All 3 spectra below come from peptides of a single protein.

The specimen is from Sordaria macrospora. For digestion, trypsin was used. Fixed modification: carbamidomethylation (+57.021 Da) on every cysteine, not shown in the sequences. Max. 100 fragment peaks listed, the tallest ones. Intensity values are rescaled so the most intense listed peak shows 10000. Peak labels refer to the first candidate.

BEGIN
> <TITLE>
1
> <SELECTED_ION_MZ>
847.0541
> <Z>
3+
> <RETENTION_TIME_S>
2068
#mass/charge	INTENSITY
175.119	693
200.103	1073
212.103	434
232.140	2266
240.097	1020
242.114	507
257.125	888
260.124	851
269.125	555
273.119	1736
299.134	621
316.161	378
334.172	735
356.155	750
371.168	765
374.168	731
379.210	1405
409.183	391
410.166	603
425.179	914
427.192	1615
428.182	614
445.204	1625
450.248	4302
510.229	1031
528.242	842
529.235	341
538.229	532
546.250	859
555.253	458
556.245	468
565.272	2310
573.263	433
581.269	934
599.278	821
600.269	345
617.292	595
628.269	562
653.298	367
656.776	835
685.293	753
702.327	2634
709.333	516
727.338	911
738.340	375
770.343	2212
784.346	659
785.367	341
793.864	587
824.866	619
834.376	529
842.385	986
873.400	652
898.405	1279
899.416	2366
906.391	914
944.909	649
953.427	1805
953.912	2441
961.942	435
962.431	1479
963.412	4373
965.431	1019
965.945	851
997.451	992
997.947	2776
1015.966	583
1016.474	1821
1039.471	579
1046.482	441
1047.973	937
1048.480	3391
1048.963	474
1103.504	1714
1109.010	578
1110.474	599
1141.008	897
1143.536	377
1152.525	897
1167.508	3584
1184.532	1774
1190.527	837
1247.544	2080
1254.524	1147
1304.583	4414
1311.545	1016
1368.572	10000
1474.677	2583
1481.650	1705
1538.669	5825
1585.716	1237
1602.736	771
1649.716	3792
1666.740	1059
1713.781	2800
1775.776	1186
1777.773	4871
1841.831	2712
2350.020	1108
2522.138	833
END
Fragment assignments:
y1: 175.12
int AQ: 200.10
y2: 232.14
b3-H2O: 242.11
int QQ: 257.13
b3: 260.12
int SGQ: 273.12
b4-H2O: 299.13
int SGQT: 374.17
y3: 379.21
y7²⁺: 425.18
b5-H2O: 427.19
b5-NH3: 428.18
b5: 445.20
y4: 450.25
b6-H2O: 528.24
b6-NH3: 529.24
b6: 546.25
y5: 565.27
b7-H2O: 599.28
b7-NH3: 600.27
b7: 617.29
y6-NH3: 685.29
y6: 702.33
b8-H2O: 727.34
y7-CH4SO: 785.37
y17-H2O²⁺: 824.87
y8-CH4SO: 842.39
b9: 873.40
y9-CH4SO: 899.42
y8: 906.39
y19-NH3²⁺: 953.43
y19²⁺: 961.94
y9: 963.41
y20²⁺: 997.45
y21-NH3²⁺: 1039.47
y10-CH4SO: 1046.48
y21²⁺: 1047.97
y22-NH3²⁺: 1103.50
y10: 1110.47
y11: 1167.51
y12-CH4SO: 1190.53
y12: 1254.52
y14-CH4SO: 1304.58
y13: 1311.55
y14: 1368.57
y16-CH4SO: 1474.68
y15: 1481.65
y16: 1538.67
y17-CH4SO: 1602.74
y17-NH3: 1649.72
y17: 1666.74
y18-NH3: 1777.77
y24-NH3: 2350.02
Interpretation: TASGQTAQQQGLGGSGFGGM[+15.9949]HDAFGR
P(correct): 0.99

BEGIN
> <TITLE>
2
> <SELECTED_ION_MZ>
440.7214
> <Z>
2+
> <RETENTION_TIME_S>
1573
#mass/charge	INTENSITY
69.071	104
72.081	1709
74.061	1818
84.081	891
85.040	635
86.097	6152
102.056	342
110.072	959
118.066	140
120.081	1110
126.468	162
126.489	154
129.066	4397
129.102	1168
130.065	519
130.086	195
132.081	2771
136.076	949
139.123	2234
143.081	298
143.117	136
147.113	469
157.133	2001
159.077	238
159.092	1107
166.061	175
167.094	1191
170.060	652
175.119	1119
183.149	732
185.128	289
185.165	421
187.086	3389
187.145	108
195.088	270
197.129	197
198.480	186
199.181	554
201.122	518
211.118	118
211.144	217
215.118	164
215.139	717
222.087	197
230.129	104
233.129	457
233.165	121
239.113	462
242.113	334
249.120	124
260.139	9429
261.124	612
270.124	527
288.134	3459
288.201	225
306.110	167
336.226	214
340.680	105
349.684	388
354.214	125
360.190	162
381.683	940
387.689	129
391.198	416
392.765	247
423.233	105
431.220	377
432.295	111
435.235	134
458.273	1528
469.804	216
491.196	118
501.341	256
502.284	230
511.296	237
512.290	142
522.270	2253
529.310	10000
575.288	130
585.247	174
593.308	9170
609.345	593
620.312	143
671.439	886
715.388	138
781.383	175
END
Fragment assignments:
a1: 74.06
imm L/I: 86.10
int AS: 159.08
imm W: 159.09
y1: 175.12
int M[+15.9949]L-CO: 233.13
a2: 260.14
int M[+15.9949]L: 261.12
b2-H2O: 270.12
b2: 288.13
y2: 288.20
int ASM[+15.9949]: 306.11
y6-NH3²⁺: 381.68
y3: 435.24
y4-CH4SO: 458.27
y4: 522.27
y5-CH4SO: 529.31
y5: 593.31
y6-CH4SO: 715.39
Interpretation: TWASM[+15.9949]LR
P(correct): 0.99

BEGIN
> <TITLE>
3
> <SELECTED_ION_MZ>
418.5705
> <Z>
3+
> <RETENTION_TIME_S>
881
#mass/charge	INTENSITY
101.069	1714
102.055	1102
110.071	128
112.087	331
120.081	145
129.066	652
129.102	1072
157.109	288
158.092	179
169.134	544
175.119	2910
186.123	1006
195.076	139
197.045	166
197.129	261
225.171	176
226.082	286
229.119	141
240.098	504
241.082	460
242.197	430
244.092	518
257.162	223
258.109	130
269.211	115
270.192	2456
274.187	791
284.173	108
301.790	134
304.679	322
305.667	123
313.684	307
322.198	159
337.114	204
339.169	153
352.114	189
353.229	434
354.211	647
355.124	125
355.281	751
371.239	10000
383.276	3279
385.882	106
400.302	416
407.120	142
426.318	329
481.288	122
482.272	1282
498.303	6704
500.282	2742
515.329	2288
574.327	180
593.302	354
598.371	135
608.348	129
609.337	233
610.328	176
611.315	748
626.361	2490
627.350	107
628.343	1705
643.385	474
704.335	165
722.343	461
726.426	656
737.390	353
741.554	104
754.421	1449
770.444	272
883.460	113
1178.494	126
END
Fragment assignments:
imm E: 102.06
imm R-NH3: 112.09
y1-H2O: 157.11
y1-NH3: 158.09
int PV-CO: 169.13
y1: 175.12
y3²⁺: 186.12
int PV: 197.13
int LD: 229.12
int QE-H2O: 240.10
a2: 242.20
int DQ: 244.09
y2-NH3: 257.16
int QE: 258.11
b2: 270.19
y2: 274.19
b5-H2O²⁺: 304.68
y5-H2O²⁺: 305.67
b5²⁺: 313.68
y3-H2O: 353.23
y3-NH3: 354.21
a3: 355.28
y3: 371.24
b3: 383.28
y4-H2O: 482.27
b4: 498.30
y4: 500.28
b5-H2O: 608.35
b5-NH3: 609.34
y5-H2O: 610.33
y5-NH3: 611.32
b5: 626.36
prec²⁺: 627.35
y5: 628.34
a6: 726.43
b6-NH3: 737.39
b6: 754.42
b7: 883.46
Interpretation: RILDQQEPVR
P(correct): 0.99

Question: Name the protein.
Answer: RNA polymerase II degradation factor 1 (SMACR_00817, A0A8S9A1L1).

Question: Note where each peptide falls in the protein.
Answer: TWASMLR (234-240), RILDQQEPVR (424-433), TASGQTAQQQGLGGSGFGGMHDAFGR (820-845).

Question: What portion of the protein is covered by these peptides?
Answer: covered=43; length=988 residues; coverage=4%